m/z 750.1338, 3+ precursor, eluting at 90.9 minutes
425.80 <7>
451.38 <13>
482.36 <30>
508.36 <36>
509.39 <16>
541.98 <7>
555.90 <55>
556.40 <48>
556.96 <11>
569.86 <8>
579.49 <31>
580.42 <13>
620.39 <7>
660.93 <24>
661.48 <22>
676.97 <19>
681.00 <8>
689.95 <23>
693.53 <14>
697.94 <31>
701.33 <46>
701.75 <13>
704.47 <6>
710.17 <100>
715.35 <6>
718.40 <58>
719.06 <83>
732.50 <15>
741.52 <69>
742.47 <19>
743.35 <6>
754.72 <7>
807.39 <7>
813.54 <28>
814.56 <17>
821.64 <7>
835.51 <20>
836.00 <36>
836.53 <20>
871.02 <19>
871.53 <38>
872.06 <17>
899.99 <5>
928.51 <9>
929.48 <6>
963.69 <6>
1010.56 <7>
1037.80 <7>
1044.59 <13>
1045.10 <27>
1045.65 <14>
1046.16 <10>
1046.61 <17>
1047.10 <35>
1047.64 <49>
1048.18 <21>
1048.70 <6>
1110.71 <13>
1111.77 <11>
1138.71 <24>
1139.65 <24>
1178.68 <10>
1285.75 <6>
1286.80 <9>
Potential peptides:
1) (+304.21)-K(+304.21)LLFPLDAYAGK(+304.21) (almost certain)
Mods: a TMTpro tag on the N-terminus, a TMTpro tag on K1 and a TMTpro tag on K12; Elemental formula: C89[13C]21H177N17[15N]6O25; Theoretical neutral mass: 2247.3813 Da; Error: -0.8 ppm; Backbone bonds with an ion: 8 of 11; From protein: Putative secreted protease (KY5_3060c, A0A291Q939); Organism: Streptomyces formicae; Order taken from the database: K1-L2, P5-L6, A8-Y9
Fragment ions: 425.80 -> b2(2+), 451.38 -> y1, 482.36 -> b3(2+), 508.36 -> y2, 509.39 -> y2 iso1, 555.90 -> b4(2+), 569.86 -> y8(2+), 579.49 -> y3, 580.42 -> y3 iso1, 660.93 -> b6(2+), 718.40 -> b7(2+), 813.54 -> y5, 814.56 -> y5 iso1, 836.00 -> b9(2+), 871.53 -> b10(2+), 928.51 -> y6, 929.48 -> y6 iso1, 963.69 -> b3, 1110.71 -> b4, 1111.77 -> b4 iso1, 1138.71 -> y8, 1285.75 -> y9

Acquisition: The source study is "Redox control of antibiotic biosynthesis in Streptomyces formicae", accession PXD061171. Organism: Streptomyces formicae. The proteins had been digested by trypsin. Fragmentation was carried out by CID, with Orbitrap Eclipse as the instrument. Fragment tolerance: 0.5 m/z.